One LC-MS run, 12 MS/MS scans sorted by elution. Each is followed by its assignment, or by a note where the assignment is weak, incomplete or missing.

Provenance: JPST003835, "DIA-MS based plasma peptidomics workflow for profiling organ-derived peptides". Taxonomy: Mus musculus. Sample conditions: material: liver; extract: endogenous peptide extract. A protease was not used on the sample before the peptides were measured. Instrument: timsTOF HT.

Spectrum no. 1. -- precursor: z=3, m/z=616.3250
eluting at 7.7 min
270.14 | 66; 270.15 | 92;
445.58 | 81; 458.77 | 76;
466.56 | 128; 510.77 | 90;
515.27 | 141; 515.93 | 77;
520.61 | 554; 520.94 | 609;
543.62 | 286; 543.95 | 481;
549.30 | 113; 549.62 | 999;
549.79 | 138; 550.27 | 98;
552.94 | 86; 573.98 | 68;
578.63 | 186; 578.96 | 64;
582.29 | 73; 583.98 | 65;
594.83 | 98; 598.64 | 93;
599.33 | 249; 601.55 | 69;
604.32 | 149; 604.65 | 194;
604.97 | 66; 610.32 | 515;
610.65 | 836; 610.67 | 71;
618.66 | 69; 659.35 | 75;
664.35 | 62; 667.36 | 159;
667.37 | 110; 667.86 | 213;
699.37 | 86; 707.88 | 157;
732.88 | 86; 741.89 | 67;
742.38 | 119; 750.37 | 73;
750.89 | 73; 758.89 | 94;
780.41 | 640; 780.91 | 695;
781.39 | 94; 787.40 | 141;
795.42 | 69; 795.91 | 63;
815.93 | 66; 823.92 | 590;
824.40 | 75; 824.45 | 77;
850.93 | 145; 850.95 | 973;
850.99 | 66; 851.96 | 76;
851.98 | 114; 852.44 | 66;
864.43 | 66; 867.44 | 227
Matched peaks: [(549.30, "y10^2+"), (667.36, "y12^2+ +HV"), (780.41, "y14^2+ +PE"), (520.61, "y14^3+"), (823.92, "y15^2+ +S"), (549.62, "y15^3+"), (867.44, "y16^2+ +S"), (578.63, "y16^3+"), (750.37, "b7"), (864.43, "b8 +N"), (510.77, "b9^2+ +R"), (850.95, "b16^2+"), (270.14, "b3-H2O"), (664.35, "b12-NH3^2+"), (610.32, "precursor-H2O^3+"), (610.65, "precursor-NH3^3+"), (520.94, "y14^3+ 13C"), (549.79, "y10^2+ 13C"), (667.86, "y12^2+ 13C"), (780.91, "y14^2+ 13C")]
Proposed peptide: LSSPEHVNRPINGNGKQ - 99%
Formula: C77H127N27O26; Precursor error: +4.7 ppm; Bonds covered: 8 of 16; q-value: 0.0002; Precursor neutral mass: 1845.953 Da

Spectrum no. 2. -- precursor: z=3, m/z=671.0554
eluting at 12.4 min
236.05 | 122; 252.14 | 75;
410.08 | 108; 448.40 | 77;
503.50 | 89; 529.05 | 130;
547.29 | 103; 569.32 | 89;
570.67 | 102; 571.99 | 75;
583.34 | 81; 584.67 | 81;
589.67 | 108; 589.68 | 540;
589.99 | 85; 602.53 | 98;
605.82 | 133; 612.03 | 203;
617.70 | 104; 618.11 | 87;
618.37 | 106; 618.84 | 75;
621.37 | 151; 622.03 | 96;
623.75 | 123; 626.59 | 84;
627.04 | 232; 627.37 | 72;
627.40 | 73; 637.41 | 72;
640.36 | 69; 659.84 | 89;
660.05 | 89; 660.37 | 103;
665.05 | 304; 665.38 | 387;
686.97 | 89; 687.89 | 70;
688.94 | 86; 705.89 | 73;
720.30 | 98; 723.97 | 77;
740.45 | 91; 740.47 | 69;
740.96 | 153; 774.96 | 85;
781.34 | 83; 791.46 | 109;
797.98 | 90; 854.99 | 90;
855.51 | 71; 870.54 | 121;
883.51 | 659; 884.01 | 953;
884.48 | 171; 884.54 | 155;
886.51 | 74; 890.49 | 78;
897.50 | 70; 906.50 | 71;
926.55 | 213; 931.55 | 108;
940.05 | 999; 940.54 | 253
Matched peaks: [(660.37, "y12^2+"), (906.50, "y17^2+"), (740.47, "b14^2+"), (854.99, "b16^2+ +ND"), (883.51, "b17^2+ +G"), (940.05, "b18^2+ +L"), (897.50, "y17-H2O^2+"), (618.37, "b6-NH3"), (931.55, "b18-NH3^2+"), (665.05, "precursor-H2O^3+"), (665.38, "precursor-NH3^3+"), (884.01, "b17^2+ 13C")]
Proposed peptide: AKVKAHGKKVITAFNDGLN - 90%
Formula: C90H151N27O25; Precursor error: +3.4 ppm; Bonds covered: 6 of 18; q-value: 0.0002; Precursor neutral mass: 2010.144 Da

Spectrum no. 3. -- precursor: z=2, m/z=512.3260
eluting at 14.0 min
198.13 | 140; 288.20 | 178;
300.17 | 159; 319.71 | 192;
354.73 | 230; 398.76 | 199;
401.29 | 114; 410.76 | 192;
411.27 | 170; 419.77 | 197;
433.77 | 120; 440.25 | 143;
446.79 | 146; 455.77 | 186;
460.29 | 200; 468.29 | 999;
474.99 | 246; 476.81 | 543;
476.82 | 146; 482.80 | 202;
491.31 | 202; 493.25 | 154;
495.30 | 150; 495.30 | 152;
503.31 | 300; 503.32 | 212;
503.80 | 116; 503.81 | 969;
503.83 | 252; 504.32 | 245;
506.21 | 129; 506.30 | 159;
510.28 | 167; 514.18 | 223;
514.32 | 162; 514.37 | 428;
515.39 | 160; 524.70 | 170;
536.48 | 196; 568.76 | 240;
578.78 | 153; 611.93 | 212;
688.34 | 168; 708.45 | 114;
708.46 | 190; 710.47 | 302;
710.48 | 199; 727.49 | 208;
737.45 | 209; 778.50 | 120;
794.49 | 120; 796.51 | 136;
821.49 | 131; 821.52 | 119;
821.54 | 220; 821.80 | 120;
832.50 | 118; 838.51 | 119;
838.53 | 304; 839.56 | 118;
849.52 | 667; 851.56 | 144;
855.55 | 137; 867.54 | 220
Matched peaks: [(288.20, "y2 +IR"), (401.29, "y3 +L"), (514.37, "y4 +L"), (727.49, "y6 +GR"), (855.55, "y7 +Q"), (476.81, "y8^2+ +P"), (510.28, "b5"), (849.52, "b8 +LLI"), (710.47, "y6-NH3"), (838.53, "y7-NH3"), (419.77, "y7-NH3^2+"), (468.29, "y8-NH3^2+"), (493.25, "b5-NH3"), (832.50, "b8-NH3"), (503.32, "precursor-H2O^2+"), (503.81, "precursor-NH3^2+")]
Proposed peptide: APQGRLLIR - 99%
Formula: C45H82N16O11; Precursor error: +2.5 ppm; Bonds covered: 7 of 8; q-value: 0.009; Taxon: Mus musculus; Precursor neutral mass: 1022.637 Da

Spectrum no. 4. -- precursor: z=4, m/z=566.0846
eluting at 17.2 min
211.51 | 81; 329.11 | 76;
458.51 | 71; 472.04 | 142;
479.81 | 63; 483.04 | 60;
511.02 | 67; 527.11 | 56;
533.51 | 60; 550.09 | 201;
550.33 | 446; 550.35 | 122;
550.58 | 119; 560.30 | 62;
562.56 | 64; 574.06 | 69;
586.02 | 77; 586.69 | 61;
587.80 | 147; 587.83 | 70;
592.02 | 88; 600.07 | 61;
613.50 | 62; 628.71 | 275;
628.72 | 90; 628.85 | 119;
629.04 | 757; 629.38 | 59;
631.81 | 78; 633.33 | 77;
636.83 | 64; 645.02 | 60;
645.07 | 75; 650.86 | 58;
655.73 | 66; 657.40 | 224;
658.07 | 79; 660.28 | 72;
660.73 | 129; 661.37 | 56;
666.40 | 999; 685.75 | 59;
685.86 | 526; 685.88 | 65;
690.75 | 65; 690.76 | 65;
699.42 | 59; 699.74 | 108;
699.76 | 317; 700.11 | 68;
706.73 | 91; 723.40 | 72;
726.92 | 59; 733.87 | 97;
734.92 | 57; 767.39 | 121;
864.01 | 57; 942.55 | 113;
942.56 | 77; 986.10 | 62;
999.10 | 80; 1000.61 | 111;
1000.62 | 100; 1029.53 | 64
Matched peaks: [(586.02, "b16^3+"), (942.56, "b17^2+ +Q"), (628.71, "b17^3+"), (999.10, "b18^2+ +L"), (666.40, "b18^3+"), (699.42, "b19^3+ +V"), (734.92, "b14-H2O^2+"), (550.09, "precursor-CH4SO^4+"), (550.33, "precursor-CH4SO^4+ 13C")]
Proposed peptide: AAKKTKKSLESINSRLQLVM(ox) - 60%; alternatively another sequence or form - 40%
Precursor neutral mass: 2260.309 Da

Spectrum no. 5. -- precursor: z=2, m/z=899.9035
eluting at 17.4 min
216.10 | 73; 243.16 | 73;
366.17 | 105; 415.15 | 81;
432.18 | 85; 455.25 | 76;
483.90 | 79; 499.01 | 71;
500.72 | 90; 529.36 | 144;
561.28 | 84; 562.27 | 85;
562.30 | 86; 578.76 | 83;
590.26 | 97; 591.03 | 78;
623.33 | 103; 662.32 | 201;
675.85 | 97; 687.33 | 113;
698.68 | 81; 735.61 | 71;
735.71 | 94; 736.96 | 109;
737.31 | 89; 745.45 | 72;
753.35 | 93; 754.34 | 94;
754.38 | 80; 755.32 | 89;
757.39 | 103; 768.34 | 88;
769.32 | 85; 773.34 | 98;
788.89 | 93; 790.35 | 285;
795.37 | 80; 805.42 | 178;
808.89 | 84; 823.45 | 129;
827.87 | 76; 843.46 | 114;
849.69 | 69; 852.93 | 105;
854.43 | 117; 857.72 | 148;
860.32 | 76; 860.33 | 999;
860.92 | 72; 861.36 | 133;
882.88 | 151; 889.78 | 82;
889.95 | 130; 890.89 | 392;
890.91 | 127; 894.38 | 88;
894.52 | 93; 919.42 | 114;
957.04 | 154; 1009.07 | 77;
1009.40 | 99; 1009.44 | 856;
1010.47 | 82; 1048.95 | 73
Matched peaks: [(768.34, "y7"), (1009.44, "y10 +PSG"), (216.10, "b2 +QS"), (432.18, "b4 +SE"), (790.35, "b8"), (894.38, "y9-H2O"), (415.15, "b4-NH3"), (773.34, "b8-NH3"), (890.89, "precursor-H2O^2+")]
Proposed peptide: QSSESGTLPSGPPGHTME - 60%; alternatively another sequence or form - 40%
Precursor neutral mass: 1797.792 Da

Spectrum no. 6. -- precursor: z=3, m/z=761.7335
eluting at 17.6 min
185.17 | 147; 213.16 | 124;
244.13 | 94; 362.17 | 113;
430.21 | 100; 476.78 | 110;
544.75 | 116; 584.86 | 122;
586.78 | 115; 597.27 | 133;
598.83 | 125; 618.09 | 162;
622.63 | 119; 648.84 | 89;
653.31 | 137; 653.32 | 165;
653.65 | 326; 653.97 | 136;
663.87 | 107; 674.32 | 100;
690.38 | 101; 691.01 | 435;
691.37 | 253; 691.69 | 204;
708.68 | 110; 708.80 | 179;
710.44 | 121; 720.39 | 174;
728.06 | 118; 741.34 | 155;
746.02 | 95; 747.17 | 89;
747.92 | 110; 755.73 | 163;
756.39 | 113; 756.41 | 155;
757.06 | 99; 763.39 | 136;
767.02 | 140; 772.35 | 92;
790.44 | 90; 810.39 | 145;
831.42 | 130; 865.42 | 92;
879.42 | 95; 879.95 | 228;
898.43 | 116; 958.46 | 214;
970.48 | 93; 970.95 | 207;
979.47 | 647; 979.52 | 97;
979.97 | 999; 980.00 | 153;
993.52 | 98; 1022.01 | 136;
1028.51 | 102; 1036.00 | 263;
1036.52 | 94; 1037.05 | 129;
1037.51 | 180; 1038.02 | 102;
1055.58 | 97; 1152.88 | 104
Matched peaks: [(958.46, "y9"), (979.47, "y18^2+"), (1036.00, "y19^2+ +L"), (691.01, "y19^3+"), (213.16, "b2 +VL"), (720.39, "b13^2+"), (970.48, "y18-H2O^2+"), (970.95, "y18-NH3^2+"), (185.17, "a2"), (755.73, "precursor-H2O^3+"), (979.97, "y18^2+ 13C")]
Proposed peptide: VLLPDKAAEEKMNQQGADTPK - 60%; alternatively another sequence or form - 40%
Precursor neutral mass: 2282.179 Da

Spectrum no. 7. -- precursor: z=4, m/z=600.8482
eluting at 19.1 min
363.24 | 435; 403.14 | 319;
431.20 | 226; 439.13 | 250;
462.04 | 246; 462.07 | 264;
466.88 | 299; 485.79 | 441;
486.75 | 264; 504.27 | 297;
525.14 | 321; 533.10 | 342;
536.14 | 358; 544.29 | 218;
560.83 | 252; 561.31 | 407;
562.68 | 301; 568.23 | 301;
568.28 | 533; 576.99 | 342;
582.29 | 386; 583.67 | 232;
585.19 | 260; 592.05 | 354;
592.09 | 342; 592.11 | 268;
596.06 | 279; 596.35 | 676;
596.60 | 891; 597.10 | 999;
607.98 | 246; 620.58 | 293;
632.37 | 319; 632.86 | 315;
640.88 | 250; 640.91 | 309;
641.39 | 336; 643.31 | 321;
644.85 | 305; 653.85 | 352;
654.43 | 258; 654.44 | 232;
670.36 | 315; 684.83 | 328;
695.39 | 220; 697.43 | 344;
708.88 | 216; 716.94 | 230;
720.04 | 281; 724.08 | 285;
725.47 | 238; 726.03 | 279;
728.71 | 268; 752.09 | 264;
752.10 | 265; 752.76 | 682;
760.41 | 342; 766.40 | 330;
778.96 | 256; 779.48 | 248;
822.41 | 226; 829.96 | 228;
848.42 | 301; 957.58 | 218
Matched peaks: [(654.43, "y6"), (725.47, "y7 +A"), (363.24, "y7^2+"), (640.88, "y12^2+"), (697.43, "y13^2+ +I"), (778.96, "y14^2+ +Y"), (504.27, "b8^2+"), (752.09, "b20^3+"), (632.37, "y12-NH3^2+"), (431.20, "b3-H2O"), (544.29, "b4-H2O"), (644.85, "b11-NH3^2+"), (829.96, "b14-NH3^2+"), (596.35, "precursor-H2O^4+"), (596.60, "precursor-NH3^4+")]
Proposed peptide: EYRLPGKYIQGLEKAPKPGKK - 90%
Formula: C111H182N30O29; Precursor error: -2.2 ppm; Bonds covered: 6 of 20; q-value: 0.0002; Taxon: Mus musculus; Precursor neutral mass: 2399.364 Da

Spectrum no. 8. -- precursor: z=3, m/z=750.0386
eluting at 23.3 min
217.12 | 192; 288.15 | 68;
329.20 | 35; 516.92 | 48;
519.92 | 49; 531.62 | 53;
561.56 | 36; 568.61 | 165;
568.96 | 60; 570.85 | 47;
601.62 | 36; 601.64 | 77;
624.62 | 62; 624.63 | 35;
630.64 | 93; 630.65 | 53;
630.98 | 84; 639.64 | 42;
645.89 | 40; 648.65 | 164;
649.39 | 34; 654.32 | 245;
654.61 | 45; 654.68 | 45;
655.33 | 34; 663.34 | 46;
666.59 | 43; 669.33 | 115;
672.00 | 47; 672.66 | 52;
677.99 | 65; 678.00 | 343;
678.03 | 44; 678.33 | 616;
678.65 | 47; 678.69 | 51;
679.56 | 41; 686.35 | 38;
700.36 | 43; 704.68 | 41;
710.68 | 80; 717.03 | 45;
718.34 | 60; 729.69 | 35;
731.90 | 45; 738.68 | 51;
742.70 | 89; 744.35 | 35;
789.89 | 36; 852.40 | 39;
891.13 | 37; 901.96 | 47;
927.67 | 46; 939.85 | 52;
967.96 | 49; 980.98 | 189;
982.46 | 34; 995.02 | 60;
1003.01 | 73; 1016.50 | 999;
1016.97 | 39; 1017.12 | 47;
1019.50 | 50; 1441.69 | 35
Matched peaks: [(217.12, "y2 +PT"), (654.32, "y19^3+"), (288.15, "b2 +RM"), (718.34, "b6"), (669.33, "b12^2+"), (852.40, "b15^2+ +THQ"), (901.96, "b16^2+ +V"), (980.98, "b18^2+ +SA"), (1016.50, "b19^2+ +A"), (655.33, "y7-H2O"), (686.35, "y13-NH3^2+"), (1441.69, "y14-H2O"), (744.35, "precursor-NH3^3+")]
Proposed peptide: RMGFPEAASSFRTHQVSAAPT - 90%
Formula: C97H150N30O30S; Precursor error: +3.8 ppm; Bonds covered: 7 of 20; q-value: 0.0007; Taxon: Mus musculus; Precursor neutral mass: 2247.094 Da

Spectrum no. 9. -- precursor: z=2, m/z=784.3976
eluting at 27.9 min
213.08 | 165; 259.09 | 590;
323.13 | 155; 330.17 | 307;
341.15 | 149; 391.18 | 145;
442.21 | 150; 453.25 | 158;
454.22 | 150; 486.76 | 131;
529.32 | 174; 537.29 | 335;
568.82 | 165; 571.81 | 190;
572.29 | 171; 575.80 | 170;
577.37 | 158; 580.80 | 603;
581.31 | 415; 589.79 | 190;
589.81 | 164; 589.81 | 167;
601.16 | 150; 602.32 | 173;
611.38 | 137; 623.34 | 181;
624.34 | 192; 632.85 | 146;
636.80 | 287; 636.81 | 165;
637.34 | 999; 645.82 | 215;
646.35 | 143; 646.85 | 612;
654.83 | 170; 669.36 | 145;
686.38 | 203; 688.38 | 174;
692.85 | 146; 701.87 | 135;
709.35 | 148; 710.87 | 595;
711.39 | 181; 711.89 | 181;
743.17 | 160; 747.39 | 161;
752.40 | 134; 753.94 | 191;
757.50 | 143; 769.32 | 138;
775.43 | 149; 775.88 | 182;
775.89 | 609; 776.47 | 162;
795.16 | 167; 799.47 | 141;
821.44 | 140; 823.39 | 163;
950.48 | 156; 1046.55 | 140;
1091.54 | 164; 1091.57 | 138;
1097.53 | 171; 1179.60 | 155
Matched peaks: [(769.32, "y6"), (1097.53, "y9 +KSL"), (686.38, "b6"), (799.47, "b7 +L"), (1091.57, "b9 +YE"), (589.81, "b10^2+ +S"), (646.35, "b11^2+ +I"), (710.87, "b12^2+ +E"), (259.09, "y2-H2O"), (213.08, "b2-NH3"), (341.15, "b3-NH3"), (453.25, "b4-H2O"), (454.22, "b4-NH3"), (669.36, "b6-NH3"), (537.29, "b9-H2O^2+"), (580.80, "b10-H2O^2+"), (637.34, "b11-H2O^2+"), (701.87, "b12-H2O^2+"), (775.88, "precursor-NH3^2+")]
Proposed peptide: QTQIKSLYESIEE - 99%
Formula: C68H110N16O26; Precursor error: +1.9 ppm; Bonds covered: 7 of 12; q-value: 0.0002; Taxon: Mus musculus; Precursor neutral mass: 1566.781 Da

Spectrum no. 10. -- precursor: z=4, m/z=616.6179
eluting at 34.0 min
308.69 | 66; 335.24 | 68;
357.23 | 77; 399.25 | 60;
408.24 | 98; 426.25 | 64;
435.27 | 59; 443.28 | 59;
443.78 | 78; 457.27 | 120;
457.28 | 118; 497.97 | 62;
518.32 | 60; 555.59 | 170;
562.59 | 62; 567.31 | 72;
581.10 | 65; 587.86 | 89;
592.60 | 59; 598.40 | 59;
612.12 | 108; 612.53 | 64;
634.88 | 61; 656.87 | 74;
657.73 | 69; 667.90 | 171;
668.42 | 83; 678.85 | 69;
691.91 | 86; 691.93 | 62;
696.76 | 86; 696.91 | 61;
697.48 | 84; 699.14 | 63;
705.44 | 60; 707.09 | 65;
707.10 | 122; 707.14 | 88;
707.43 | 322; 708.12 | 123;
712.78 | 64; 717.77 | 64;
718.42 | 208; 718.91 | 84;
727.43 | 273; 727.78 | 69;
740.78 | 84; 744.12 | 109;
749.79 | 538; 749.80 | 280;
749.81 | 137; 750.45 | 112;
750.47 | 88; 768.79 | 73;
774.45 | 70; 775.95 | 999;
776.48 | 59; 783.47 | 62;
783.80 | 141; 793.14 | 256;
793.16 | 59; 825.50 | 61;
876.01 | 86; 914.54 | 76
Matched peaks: [(691.91, "y12^2+"), (727.43, "y13^2+ +A"), (775.95, "y14^2+ +P"), (825.50, "y15^2+ +V"), (876.01, "y16^2+ +T"), (357.23, "b6^2+"), (457.27, "b8^2+ +TV"), (707.09, "b19^3+"), (749.79, "b20^3+ +Q"), (783.47, "b21^3+ +T"), (718.42, "y13-H2O^2+"), (718.91, "y13-NH3^2+"), (612.12, "precursor-H2O^4+")]
Proposed peptide: SEKIRVTVPALLRLTPRSTQTP - 90%
Formula: C108H191N33O32; Precursor error: +3.7 ppm; Bonds covered: 8 of 21; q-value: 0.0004; Taxon: Mus musculus; Precursor neutral mass: 2462.442 Da

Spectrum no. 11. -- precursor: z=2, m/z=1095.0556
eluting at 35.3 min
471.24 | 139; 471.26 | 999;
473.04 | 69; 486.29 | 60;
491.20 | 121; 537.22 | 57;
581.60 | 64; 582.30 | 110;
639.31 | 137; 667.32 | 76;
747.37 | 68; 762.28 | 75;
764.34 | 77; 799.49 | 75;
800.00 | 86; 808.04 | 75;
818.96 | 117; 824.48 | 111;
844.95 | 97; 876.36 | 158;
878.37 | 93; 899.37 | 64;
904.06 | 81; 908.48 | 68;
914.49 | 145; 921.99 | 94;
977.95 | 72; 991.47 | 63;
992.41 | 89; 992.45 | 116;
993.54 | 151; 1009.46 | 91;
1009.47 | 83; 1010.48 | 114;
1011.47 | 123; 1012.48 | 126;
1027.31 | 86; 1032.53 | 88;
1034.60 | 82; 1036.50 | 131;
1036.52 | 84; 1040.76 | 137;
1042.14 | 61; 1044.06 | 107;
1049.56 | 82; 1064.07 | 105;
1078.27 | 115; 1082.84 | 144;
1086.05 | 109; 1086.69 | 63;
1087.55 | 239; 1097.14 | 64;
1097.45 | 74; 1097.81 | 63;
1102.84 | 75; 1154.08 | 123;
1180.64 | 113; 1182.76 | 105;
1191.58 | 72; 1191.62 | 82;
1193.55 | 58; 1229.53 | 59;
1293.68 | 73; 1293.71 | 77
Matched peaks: [(471.26, "y4"), (1180.64, "y10"), (667.32, "b6"), (1009.47, "b9 +NDL"), (1193.55, "b11 +PS"), (1036.52, "b18^2+"), (582.30, "y5-NH3"), (764.34, "b7-NH3"), (878.37, "b8-H2O"), (991.47, "b9-H2O"), (992.45, "b9-NH3"), (1086.05, "precursor-H2O^2+")]
Proposed peptide: GM(ox)VSYLNDLPSQRIQPQQV - 90%
Formula: C94H153N27O31S; Precursor error: +0.9 ppm; Bonds covered: 5 of 18; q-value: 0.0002; Precursor neutral mass: 2188.097 Da

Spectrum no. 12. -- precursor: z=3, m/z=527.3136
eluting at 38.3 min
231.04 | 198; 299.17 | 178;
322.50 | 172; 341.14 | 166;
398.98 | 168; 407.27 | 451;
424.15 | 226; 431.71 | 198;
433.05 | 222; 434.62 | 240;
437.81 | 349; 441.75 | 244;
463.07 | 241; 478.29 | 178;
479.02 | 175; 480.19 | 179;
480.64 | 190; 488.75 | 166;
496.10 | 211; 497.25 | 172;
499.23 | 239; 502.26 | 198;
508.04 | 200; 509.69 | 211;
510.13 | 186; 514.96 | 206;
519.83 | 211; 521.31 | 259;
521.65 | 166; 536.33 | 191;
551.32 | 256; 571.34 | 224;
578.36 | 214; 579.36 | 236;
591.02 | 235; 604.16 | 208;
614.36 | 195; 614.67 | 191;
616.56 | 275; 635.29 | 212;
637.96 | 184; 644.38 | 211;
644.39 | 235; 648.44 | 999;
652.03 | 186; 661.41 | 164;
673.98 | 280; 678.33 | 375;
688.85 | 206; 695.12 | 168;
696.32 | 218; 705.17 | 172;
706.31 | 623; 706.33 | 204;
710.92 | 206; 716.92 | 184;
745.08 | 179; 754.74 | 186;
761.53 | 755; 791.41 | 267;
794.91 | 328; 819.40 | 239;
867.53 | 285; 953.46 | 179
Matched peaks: [(648.44, "y5"), (761.53, "y6 +L"), (437.81, "y7^2+ +L"), (706.31, "b5"), (819.40, "b6 +L"), (521.31, "precursor-H2O^3+")]
Proposed peptide: QREEYLLLKLFK - 90%
Formula: C75H122N18O19; Precursor error: +3.5 ppm; Bonds covered: 3 of 11; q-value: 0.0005; Taxon: Mus musculus; Precursor neutral mass: 1578.919 Da